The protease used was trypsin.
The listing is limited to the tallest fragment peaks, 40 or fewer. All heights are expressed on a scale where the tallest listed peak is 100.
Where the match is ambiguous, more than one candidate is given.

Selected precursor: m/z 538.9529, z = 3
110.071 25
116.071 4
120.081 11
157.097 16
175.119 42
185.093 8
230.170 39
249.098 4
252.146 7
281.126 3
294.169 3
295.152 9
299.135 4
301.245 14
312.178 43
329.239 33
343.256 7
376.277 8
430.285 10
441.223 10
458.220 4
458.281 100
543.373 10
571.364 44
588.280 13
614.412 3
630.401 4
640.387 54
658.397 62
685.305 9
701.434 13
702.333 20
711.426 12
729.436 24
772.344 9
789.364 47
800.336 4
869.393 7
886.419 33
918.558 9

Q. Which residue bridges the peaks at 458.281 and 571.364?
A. The gap equals 113.083 and corresponds to leucine or isoleucine (L/I), which has a residue mass of 113.084.

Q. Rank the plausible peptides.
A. [TMT6plex]-VEISAPSNFEHR (0.99)

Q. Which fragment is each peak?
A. 175.119 -> y1+, 312.178 -> y2+, 441.223 -> y3+, 702.333 -> y5+, 789.364 -> y6+, 886.419 -> y7+, 329.239 -> b1+, 458.281 -> b2+, 571.364 -> b3+, 658.397 -> b4+, 729.436 -> b5+, 294.169 -> y2-H2O+, 295.152 -> y2-NH3+, 685.305 -> y5-NH3+, 772.344 -> y6-NH3+, 869.393 -> y7-NH3+, 640.387 -> b4-H2O+, 711.426 -> b5-H2O+, 301.245 -> a1+, 430.285 -> a2+, 543.373 -> a3+, 630.401 -> a4+, 157.097 -> PS-CO internal, 185.093 -> PS internal, 281.126 -> PSN-H2O internal, 299.135 -> PSN internal, 110.071 -> immonium H, 120.081 -> immonium F, 230.170 -> tag ion

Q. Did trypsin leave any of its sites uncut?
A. It has none.

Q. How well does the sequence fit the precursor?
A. Against the calculated m/z of 538.9528, the error is +0.3 ppm.

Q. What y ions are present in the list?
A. y1, y2, y3, y5, y6 and y7.

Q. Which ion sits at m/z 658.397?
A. That's b4+ at m/z 658.397, in other words the first 4 residues (VEIS), charge 1+.